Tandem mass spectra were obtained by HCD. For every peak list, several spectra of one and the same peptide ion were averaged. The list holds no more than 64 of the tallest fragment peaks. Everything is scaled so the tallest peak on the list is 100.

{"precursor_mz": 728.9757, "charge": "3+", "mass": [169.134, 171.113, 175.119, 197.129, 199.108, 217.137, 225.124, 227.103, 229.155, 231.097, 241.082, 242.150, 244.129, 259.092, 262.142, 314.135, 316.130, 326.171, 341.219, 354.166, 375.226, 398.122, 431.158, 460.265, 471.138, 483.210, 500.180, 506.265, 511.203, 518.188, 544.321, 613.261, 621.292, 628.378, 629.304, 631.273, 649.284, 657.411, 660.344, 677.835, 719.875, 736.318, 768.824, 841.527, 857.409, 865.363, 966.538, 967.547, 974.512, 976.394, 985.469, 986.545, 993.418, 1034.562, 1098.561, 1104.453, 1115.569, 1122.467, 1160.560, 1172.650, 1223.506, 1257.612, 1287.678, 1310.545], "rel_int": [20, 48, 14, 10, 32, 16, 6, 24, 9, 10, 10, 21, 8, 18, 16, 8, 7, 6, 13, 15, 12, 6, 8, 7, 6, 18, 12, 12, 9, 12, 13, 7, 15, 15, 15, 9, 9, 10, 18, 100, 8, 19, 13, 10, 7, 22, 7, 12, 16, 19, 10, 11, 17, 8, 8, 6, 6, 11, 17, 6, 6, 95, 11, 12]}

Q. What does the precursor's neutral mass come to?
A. 2183.905 Da [(m/z − 1.00728) × 3].

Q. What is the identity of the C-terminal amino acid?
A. Lysine, symbol K.

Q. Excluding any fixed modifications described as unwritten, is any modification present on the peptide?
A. No, none.

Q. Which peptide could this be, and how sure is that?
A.
- EGFDSLPESTEQEDDMLDK: 99%

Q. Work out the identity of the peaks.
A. 244.13 (y(2)-H2O), 262.14 (y(2)), 314.14 (PES internal), 316.13 (b(3)-H2O), 375.23 (y(3)), 431.16 (b(4)-H2O), 506.27 (y(4)), 518.19 (b(5)-H2O), 621.29 (y(5)), 631.27 (b(6)-H2O), 649.28 (b(6)), 736.32 (y(6)), 768.82 (y(13)++), 865.36 (y(7)), 976.39 (y(8)-NH3), 993.42 (y(8)), 1104.45 (y(9)-H2O), 1122.47 (y(9)), 1223.51 (y(10)), 1310.55 (y(11))